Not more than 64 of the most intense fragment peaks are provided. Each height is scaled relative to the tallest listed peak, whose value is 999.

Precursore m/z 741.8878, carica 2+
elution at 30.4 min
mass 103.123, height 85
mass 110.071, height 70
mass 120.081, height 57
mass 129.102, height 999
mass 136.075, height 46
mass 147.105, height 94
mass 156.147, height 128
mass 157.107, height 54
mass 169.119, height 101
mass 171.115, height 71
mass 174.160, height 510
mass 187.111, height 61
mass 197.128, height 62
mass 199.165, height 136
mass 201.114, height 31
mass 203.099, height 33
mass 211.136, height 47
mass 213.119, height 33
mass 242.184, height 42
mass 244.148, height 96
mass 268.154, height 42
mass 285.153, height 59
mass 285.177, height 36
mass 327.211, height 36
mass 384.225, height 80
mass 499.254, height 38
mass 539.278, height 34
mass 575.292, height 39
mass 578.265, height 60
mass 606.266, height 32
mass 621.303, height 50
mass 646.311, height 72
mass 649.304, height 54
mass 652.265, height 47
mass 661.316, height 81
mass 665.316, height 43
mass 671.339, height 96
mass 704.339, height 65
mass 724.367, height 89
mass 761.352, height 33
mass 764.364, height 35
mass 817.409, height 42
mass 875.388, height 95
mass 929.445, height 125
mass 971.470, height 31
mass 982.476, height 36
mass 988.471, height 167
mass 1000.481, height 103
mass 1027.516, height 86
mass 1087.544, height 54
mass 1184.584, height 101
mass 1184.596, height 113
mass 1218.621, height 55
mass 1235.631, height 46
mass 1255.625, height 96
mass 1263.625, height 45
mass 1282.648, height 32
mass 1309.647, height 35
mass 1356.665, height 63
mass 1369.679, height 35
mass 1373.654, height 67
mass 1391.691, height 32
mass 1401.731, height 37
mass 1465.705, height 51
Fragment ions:
mz,ion
129.102,a2
929.445,y8
1000.481,y9
384.225,b4
110.071,imm. H
704.339,y6
578.265,int PQHNT
285.153,int GVQ
120.081,imm. F
1218.621,b12
982.476,y9-H2O
1309.647,y12-NH3
Peptide: VGVQVAPQHNTSVF 70%
Neutral mass: 1481.761 Da

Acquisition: Digest: trypsin.